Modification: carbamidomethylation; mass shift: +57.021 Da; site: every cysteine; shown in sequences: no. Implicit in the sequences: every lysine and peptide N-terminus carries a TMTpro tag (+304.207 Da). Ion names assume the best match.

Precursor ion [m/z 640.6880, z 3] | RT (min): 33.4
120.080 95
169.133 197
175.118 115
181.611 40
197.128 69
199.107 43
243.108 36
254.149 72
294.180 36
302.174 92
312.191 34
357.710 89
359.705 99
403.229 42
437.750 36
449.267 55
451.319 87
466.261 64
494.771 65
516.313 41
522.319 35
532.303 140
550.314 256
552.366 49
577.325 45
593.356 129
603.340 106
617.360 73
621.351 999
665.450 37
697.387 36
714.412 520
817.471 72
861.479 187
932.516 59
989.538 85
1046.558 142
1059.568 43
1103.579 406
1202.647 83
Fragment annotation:
  175.118 y(1)
  403.229 y(3)
  516.313 y(4)
  617.360 y(5)
  714.412 y(6)
  357.710 y(6)^2
  861.479 y(7)
  932.516 y(8)
  989.538 y(9)
  1046.558 y(10)
  1103.579 y(11)
  1202.647 y(12)
  449.267 b(2)
  550.314 b(3)
  621.351 b(4)
  817.471 b(6)
  1059.568 b(10)
  697.387 y(6)-17
  532.303 b(3)-18
  603.340 b(4)-18
  522.319 a(3)
  593.356 a(4)
  169.133 internal-PV-28
  197.128 internal-PV
  199.107 internal-PT
  243.108 internal-GGGA
  254.149 internal-PVG
  294.180 internal-PTI-18
  312.191 internal-PTI
  120.080 imm F
Match: GSTAPVGGGAFPTIVER
How sure: 0.99
Chemical formula: C79[13C]7H139N21[15N]2O26 | Calculated monoisotopic mass: 1919.0437 Da | Mass error: -0.8 ppm | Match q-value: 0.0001 | Taxon: Homo sapiens | Observed mass: 1919.042 Da

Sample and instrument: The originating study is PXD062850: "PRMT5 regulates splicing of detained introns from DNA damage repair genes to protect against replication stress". The sample under study is from Homo sapiens. Experimental condition: material: Merkel cell carcinoma cells. Protease: trypsin. Recorded with HCD fragmentation (instrument: Orbitrap Eclipse).